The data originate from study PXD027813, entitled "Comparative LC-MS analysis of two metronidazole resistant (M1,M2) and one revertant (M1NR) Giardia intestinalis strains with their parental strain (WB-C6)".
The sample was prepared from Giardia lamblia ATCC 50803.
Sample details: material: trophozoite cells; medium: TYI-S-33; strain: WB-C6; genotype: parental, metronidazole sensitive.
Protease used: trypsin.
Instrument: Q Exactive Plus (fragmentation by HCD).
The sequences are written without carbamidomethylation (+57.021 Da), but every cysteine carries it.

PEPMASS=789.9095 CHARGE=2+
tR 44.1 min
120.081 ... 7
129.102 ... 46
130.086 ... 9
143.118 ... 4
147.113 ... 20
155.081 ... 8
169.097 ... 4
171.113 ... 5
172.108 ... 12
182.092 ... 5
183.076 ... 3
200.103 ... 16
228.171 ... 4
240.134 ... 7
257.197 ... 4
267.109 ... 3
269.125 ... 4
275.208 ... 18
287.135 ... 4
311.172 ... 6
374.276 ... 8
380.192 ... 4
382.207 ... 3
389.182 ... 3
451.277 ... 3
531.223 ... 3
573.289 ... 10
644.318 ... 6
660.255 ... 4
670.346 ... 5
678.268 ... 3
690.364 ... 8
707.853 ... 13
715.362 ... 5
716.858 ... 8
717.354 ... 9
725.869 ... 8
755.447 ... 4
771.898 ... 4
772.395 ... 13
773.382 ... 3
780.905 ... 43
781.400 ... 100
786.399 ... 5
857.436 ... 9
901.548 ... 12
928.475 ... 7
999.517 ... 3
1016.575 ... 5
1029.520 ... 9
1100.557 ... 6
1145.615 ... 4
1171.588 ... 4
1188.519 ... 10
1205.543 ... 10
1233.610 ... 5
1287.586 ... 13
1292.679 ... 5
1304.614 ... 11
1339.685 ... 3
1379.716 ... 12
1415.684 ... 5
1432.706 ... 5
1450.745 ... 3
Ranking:
#1 QASFEDIREEVKK: very strong
PTMs: none
Calculated mass: 1577.8049 Da
Cleavages seen: 9 of 12
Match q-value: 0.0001
Observed mass: 1577.804 Da
Stretches of unproven order: I7-E10
What each peak is:
120.081	imm. F
129.102	y1-H2O
130.086	y1-NH3
147.113	y1
172.108	a2
182.092	b2-H2O
183.076	b2-NH3
200.103	b2
228.171	int. VK
257.197	y2-H2O
269.125	b3-H2O
275.208	y2
287.135	b3
374.276	y3
451.277	y7 2+
678.268	b6
690.364	y11 2+
707.853	b12-H2O 2+
716.858	b12 2+
717.354	b12 2+ M+1
780.905	prec-H2O 2+
781.400	prec-NH3 2+
901.548	y7
1016.575	y8
1145.615	y9
1188.519	b10-NH3
1205.543	b10
1287.586	b11-NH3
1292.679	y10
1304.614	b11
1379.716	y11
1415.684	b12-NH3
1432.706	b12
1450.745	y12